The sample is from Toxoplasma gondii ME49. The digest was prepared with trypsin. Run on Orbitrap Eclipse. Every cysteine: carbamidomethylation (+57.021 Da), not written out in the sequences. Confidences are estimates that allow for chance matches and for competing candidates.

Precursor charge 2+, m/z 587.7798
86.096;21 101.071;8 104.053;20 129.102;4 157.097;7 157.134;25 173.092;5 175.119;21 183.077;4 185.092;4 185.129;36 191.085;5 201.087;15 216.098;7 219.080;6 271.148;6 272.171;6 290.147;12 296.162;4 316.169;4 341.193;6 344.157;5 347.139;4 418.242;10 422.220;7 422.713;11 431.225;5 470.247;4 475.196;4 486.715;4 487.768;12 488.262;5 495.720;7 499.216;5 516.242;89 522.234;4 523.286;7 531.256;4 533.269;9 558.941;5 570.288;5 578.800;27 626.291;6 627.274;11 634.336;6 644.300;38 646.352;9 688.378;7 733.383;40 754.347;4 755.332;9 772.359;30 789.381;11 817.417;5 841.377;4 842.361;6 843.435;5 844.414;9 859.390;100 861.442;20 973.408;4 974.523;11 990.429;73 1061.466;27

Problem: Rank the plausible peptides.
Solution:
  LAMSQQPEDR (0.99)

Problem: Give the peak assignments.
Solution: 86.096 [immonium L/I], 101.071 [immonium Q], 104.053 [immonium M], 157.134 [a2], 175.119 [y1], 185.129 [b2], 191.085 [MS-CO internal], 216.098 [SQ internal], 219.080 [MS internal], 290.147 [y2], 316.169 [b3], 344.157 [SQQ internal], 347.139 [MSQ internal], 475.196 [MSQQ internal], 486.715 [y8-H2O++], 495.720 [y8++], 499.216 [y4-NH3], 516.242 [y4], 522.234 [y9-H2O++], 531.256 [b5], 626.291 [y5-H2O], 627.274 [y5-NH3], 644.300 [y5], 754.347 [y6-H2O], 755.332 [y6-NH3], 772.359 [y6], 841.377 [y7-H2O], 842.361 [y7-NH3], 859.390 [y7], 973.408 [y8-NH3], 990.429 [y8], 1061.466 [y9]

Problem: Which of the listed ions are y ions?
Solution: y1, y2, y4, y5, y6, y7, y8 and y9.